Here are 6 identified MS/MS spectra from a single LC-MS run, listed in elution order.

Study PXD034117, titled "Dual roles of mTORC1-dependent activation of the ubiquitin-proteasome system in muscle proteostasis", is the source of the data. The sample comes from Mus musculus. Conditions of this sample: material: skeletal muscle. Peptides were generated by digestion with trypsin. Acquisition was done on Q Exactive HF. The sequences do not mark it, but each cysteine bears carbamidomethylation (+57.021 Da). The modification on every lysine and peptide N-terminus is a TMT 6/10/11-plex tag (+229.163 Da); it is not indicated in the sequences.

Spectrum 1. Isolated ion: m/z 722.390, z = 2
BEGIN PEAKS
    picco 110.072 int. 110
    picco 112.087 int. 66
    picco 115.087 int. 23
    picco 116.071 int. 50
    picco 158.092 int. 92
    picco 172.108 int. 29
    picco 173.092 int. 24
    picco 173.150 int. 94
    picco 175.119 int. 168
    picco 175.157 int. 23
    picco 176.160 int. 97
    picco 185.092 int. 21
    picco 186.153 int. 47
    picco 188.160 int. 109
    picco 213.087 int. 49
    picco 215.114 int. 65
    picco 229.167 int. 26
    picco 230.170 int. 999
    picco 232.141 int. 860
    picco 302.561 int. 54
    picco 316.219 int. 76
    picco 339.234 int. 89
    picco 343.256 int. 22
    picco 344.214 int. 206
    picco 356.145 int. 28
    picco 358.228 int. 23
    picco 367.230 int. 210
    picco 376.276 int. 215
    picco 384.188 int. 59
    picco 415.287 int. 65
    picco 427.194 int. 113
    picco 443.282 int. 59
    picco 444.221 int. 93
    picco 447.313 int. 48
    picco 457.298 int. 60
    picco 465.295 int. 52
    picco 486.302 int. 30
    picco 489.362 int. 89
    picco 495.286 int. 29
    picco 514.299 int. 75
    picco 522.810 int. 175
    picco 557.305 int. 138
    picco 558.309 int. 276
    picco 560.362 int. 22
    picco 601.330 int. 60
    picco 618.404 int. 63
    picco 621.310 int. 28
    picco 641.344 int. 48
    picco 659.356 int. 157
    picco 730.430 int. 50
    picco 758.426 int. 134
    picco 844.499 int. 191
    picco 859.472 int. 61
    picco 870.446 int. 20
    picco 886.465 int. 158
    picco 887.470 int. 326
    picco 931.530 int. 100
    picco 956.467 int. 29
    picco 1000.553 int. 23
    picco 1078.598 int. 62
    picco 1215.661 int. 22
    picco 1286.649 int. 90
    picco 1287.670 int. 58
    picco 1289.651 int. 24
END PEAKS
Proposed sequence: NVDTVEIPDGR [99%]
Peaks accounted for: 112.087 = R-17 immonium, 158.092 = y1-17, 175.119 = y1, 185.092 = internal PD-28, 213.087 = internal PD, 215.114 = y2-17, 230.170 = tag ion, 232.141 = y2, 316.219 = a1, 344.214 = b1, 415.287 = a2, 427.194 = y4-17, 443.282 = b2, 444.221 = y4, 557.305 = y5, 558.309 = b3, 641.344 = b4-18, 659.356 = b4, 730.430 = a5, 758.426 = b5, 859.472 = a6, 870.446 = b6-17, 886.465 = y8, 887.470 = b6, 1000.553 = b7

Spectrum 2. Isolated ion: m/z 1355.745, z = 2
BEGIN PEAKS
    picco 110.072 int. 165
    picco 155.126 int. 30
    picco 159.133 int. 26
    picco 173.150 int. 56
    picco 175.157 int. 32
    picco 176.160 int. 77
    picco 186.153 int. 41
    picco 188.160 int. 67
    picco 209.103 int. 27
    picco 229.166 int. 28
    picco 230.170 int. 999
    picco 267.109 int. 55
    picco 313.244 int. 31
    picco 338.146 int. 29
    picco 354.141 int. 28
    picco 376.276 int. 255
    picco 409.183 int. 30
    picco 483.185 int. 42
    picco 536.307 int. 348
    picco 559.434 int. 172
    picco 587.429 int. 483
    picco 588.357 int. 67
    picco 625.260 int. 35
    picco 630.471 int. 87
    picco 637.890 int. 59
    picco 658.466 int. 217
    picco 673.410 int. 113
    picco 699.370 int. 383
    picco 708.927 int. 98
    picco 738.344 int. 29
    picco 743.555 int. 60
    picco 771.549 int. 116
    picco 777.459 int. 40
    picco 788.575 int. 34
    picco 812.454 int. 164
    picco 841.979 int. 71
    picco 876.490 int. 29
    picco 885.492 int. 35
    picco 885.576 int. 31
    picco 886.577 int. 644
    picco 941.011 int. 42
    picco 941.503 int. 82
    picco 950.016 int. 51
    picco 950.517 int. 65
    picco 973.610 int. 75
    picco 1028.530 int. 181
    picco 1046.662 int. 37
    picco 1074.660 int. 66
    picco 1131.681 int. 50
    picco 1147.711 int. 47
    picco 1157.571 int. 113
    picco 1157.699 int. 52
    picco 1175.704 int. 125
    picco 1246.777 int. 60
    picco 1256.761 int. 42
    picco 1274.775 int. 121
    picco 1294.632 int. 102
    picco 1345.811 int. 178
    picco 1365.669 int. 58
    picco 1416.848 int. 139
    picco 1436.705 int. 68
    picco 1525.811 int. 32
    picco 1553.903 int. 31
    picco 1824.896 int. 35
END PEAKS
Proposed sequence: KALDSTTVAAHESEIYCK [99%]
Peaks accounted for: 110.072 = H immonium, 209.103 = internal AH, 230.170 = tag ion, 267.109 = internal HE, 338.146 = internal AHE, 354.141 = internal HES, 376.276 = y1, 409.183 = internal AAHE, 483.185 = internal HESE, 536.307 = y2, 559.434 = a1, 587.429 = b1, 630.471 = a2, 658.466 = b2, 673.410 = b9^2+, 699.370 = y3, 708.927 = b10^2+, 743.555 = a3, 771.549 = b3, 777.459 = b11^2+, 812.454 = y4, 841.979 = b12^2+, 876.490 = b13-18^2+, 885.492 = b13^2+, 886.577 = b4, 941.011 = b14-18^2+, 941.503 = y5, 950.016 = b14^2+, 950.517 = b14^2+ 13C, 973.610 = b5, 1028.530 = y6, 1046.662 = a6, 1074.660 = b6, 1147.711 = a7, 1157.571 = y7, 1157.699 = b7-18, 1175.704 = b7, 1246.777 = a8, 1256.761 = b8-18, 1274.775 = b8, 1294.632 = y8, 1345.811 = b9, 1365.669 = y9, 1416.848 = b10, 1436.705 = y10, 1553.903 = b11, 1824.896 = y14

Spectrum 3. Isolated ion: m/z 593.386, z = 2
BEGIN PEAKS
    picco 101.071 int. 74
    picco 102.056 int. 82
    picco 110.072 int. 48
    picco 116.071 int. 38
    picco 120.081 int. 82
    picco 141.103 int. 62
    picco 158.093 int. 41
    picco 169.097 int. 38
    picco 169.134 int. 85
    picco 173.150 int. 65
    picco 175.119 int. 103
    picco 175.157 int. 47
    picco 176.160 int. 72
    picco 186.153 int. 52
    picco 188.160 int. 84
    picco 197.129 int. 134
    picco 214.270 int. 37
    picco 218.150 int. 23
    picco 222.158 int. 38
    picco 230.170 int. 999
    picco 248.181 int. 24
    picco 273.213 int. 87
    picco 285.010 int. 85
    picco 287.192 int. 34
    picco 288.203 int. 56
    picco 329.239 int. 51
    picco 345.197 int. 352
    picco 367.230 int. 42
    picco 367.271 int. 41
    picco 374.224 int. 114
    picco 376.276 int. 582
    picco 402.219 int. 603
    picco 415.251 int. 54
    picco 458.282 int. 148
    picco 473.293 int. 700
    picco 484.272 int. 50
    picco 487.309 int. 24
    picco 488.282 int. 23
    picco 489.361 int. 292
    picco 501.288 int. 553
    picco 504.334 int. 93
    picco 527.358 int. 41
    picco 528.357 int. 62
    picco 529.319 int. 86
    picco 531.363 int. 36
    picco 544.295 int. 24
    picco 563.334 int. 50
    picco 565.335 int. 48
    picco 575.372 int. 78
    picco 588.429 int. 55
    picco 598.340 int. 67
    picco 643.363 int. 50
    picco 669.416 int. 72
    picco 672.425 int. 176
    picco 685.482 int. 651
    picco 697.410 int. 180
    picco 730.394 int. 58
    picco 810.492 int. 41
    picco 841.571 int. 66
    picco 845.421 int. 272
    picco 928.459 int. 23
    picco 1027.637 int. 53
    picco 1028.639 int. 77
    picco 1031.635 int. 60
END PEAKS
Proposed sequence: DGVPVIK [99%]
Peaks accounted for: 169.134 = internal VP-28, 197.129 = internal VP, 230.170 = tag ion, 345.197 = b1, 374.224 = a2, 376.276 = y1, 402.219 = b2, 473.293 = a3, 489.361 = y2, 501.288 = b3, 588.429 = y3, 598.340 = b4, 669.416 = a5, 685.482 = y4, 697.410 = b5, 810.492 = b6, 841.571 = y6

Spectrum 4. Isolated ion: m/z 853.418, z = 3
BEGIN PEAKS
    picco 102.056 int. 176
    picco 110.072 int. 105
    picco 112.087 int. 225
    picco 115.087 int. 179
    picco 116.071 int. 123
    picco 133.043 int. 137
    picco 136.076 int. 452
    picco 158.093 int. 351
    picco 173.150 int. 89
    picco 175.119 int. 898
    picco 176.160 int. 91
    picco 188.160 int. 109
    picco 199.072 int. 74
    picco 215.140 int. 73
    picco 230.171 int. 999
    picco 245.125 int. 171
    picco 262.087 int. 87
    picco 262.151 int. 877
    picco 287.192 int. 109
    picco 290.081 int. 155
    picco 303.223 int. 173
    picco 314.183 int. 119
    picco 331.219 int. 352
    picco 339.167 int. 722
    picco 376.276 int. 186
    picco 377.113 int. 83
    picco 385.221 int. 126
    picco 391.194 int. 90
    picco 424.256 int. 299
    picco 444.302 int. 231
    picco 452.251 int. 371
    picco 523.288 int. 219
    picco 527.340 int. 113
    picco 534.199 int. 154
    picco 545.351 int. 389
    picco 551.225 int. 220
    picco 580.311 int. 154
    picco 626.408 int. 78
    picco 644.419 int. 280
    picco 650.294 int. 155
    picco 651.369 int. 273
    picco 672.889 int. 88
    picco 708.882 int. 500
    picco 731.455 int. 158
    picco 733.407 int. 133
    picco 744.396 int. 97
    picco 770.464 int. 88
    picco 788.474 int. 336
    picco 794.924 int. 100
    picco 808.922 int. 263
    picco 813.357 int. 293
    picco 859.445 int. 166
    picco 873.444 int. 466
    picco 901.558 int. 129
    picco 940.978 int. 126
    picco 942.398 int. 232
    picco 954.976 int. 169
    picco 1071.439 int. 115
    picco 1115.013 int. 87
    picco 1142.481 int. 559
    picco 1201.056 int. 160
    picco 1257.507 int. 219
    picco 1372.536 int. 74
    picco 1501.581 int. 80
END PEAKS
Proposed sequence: TLTVSGLREDDAEEYVCESR [99%]
Peaks accounted for: 102.056 = E immonium, 112.087 = R-17 immonium, 133.043 = C(cam) immonium, 136.076 = Y immonium, 158.093 = y1-17, 175.119 = y1, 215.140 = internal LT, 230.171 = tag ion, 245.125 = y2-17, 262.087 = internal CE-28, 262.151 = y2, 290.081 = internal CE, 303.223 = a1, 331.219 = b1, 377.113 = internal CES, 391.194 = y3, 444.302 = b2, 527.340 = b3-18, 534.199 = y4-17, 545.351 = b3, 551.225 = y4, 626.408 = b4-18, 644.419 = b4, 650.294 = y5, 651.369 = b10^2+, 708.882 = b11^2+, 731.455 = b5, 744.396 = b12^2+, 770.464 = b6-18, 788.474 = b6, 808.922 = b13^2+, 813.357 = y6, 873.444 = b14^2+, 901.558 = b7, 942.398 = y7, 954.976 = b15^2+, 1071.439 = y8, 1142.481 = y9, 1257.507 = y10, 1372.536 = y11, 1501.581 = y12

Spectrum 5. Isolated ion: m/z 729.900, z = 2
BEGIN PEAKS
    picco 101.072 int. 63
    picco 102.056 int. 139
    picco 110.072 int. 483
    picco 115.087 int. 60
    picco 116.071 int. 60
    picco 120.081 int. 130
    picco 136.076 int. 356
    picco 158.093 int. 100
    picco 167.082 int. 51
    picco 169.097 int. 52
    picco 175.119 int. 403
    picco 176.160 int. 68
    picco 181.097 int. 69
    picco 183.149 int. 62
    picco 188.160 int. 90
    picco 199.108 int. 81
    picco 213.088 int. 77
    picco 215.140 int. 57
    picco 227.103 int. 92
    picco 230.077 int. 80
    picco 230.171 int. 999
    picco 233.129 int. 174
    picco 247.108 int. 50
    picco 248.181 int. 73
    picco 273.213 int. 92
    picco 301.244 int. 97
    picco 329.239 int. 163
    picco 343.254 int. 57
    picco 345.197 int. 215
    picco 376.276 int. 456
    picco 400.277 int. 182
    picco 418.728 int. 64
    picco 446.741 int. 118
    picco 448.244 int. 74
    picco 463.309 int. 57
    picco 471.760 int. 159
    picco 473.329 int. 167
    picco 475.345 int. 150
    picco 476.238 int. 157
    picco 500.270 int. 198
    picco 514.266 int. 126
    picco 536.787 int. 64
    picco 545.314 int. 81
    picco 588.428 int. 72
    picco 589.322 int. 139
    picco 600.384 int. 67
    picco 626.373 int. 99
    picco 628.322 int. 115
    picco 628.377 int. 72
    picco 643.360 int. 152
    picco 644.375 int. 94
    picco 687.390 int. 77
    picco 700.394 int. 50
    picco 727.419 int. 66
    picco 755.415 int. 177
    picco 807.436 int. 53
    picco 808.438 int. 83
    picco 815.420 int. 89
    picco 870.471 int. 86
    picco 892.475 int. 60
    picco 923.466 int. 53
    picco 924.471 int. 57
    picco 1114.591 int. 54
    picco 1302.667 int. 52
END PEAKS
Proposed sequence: DMLPELPSATR [98%]
Peaks accounted for: 102.056 = E immonium, 158.093 = y1-17, 175.119 = y1, 230.171 = tag ion, 345.197 = b1, 448.244 = a2, 476.238 = b2, 514.266 = y5-17, 589.322 = b3, 644.375 = y6, 755.415 = y7-18, 815.420 = b5, 870.471 = y8, 1114.591 = y10

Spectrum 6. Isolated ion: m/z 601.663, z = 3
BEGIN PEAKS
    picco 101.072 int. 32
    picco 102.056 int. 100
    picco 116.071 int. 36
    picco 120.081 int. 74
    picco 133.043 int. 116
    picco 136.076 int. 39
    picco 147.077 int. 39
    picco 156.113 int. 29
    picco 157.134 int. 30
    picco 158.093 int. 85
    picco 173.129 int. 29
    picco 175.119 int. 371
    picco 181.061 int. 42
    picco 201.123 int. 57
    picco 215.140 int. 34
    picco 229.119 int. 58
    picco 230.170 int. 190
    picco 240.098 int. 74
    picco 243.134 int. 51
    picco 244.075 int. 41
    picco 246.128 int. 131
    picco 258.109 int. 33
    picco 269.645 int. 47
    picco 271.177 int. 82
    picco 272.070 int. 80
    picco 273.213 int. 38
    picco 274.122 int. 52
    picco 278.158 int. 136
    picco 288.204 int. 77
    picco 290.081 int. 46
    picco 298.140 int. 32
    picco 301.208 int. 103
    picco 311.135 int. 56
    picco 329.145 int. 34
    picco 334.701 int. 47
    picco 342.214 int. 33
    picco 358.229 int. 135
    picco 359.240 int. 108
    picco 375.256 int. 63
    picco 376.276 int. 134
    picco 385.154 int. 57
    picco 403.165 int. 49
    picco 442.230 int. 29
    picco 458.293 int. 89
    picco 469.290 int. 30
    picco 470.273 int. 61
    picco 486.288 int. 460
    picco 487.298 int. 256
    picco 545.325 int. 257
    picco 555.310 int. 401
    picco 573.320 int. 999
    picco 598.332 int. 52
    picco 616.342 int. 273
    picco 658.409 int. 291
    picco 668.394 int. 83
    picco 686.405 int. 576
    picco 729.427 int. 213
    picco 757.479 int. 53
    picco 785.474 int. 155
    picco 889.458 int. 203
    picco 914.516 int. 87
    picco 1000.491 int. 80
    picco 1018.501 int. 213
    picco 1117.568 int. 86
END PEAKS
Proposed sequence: AGQSLVECLEQALR [99%]
Peaks accounted for: 101.072 = Q immonium, 102.056 = E immonium, 133.043 = C(cam) immonium, 158.093 = y1-17, 173.129 = internal SL-28, 175.119 = y1, 201.123 = internal SL, 215.140 = internal LE-28, 229.119 = internal VE, 230.170 = tag ion, 240.098 = internal EQ-18, 243.134 = internal LE, 246.128 = internal CL-28, 258.109 = internal EQ, 271.177 = y2-17, 272.070 = internal EC-18, 273.213 = a1, 274.122 = internal CL, 288.204 = y2, 290.081 = internal EC, 301.208 = b1, 311.135 = internal EQA-18, 329.145 = internal EQA, 342.214 = y3-17, 358.229 = b2, 359.240 = y3, 385.154 = internal ECL-18, 403.165 = internal ECL, 442.230 = internal LEQA, 458.293 = a3, 469.290 = y4-18, 470.273 = y4-17, 486.288 = b3, 487.298 = y4, 545.325 = a4, 555.310 = b4-18, 573.320 = b4, 598.332 = y5-18, 616.342 = y5, 658.409 = a5, 668.394 = b5-18, 686.405 = b5, 729.427 = y6, 757.479 = a6, 785.474 = b6, 889.458 = y7, 914.516 = b7, 1000.491 = y8-18, 1018.501 = y8, 1117.568 = y9